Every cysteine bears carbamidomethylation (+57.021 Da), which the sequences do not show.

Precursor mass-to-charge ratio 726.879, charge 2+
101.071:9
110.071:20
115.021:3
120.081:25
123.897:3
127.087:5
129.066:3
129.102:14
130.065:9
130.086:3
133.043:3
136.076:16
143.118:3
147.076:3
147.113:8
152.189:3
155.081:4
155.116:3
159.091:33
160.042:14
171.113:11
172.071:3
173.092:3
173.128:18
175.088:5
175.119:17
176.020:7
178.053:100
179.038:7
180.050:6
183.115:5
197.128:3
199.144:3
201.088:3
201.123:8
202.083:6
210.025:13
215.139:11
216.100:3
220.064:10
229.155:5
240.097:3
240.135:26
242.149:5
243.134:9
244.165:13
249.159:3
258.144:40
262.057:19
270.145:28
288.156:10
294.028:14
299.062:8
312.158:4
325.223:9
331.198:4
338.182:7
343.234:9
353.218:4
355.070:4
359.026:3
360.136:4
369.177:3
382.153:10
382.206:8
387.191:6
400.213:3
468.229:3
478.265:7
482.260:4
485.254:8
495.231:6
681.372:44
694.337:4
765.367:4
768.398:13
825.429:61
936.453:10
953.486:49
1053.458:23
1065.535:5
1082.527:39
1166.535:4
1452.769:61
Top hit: LGSLEQGSPVFYR
P(correct): 99%
PTMs: none
Chemical formula: C66H101N17O20
Theoretical neutral mass: 1451.7409 Da
Share of listed intensity explained: 38%
What each peak is: 101.07: immonium Q, 120.08: immonium F, 136.08: immonium Y, 143.12: a2, 171.11: b2, 175.12: y1, 240.14: b3-H2O, 258.14: b3, 338.18: y2, 353.22: b4-H2O, 387.19: int GSLE, 468.23: y3-NH3, 482.26: b5-H2O, 485.25: y3, 681.37: y5, 768.40: y6, 825.43: y7, 936.45: y8-NH3, 953.49: y8, 1082.53: y9

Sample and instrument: Proteins were cut into peptides with trypsin. Instrument of acquisition: Orbitrap Fusion. Fragments with a clear isotope pattern were recalculated as singly charged ions.